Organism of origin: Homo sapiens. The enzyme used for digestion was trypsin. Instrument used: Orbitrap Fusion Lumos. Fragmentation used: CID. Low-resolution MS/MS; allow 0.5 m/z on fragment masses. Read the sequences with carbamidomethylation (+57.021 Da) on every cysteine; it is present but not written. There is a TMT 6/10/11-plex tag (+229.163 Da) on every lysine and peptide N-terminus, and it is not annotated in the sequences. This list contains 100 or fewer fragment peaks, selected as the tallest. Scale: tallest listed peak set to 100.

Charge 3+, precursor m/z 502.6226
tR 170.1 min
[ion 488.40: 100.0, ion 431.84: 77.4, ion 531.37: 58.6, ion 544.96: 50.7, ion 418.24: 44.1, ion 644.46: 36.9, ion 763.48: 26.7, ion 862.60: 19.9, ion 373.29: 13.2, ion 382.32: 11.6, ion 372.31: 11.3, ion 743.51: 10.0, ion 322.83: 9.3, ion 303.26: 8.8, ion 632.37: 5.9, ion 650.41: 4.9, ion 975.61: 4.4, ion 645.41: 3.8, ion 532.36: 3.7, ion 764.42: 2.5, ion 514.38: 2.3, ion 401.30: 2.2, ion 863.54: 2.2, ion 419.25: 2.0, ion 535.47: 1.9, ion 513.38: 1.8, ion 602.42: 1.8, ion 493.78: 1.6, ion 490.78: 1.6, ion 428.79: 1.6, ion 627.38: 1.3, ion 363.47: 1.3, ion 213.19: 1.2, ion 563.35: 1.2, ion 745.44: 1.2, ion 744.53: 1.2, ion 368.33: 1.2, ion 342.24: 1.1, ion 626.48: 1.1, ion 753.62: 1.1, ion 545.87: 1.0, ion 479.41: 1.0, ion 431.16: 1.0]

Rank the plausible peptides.
DFASIVLLDQR (high)

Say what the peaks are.
303.26,y2
418.24,y3
531.37,y4
644.46,y5
322.83,y5++
743.51,y6
372.31,y6++
650.41,b4
763.48,b5
382.32,b5++
862.60,b6
431.84,b6++
975.61,b7
488.40,b7++
544.96,b8++
401.30,y3-NH3
514.38,y4-NH3
632.37,b4-H2O
373.29,b5-H2O++
419.25,y3 M+1
532.36,y4 M+1
645.41,y5 M+1
744.53,y6 M+1
764.42,b5 M+1
863.54,b6 M+1

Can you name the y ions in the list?
y2, y3, y4, y5 and y6.

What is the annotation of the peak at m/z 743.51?
m/z 743.51, ion y6, the last 6 residues (VLLDQR), charge 1+.

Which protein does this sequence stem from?
Putative ATP-dependent DNA helicase DDX12 (DDX12P, Q92771), residues 873 to 883; number of other genes with the same peptide: 1.

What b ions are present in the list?
b4, b5, b6, b7 and b8.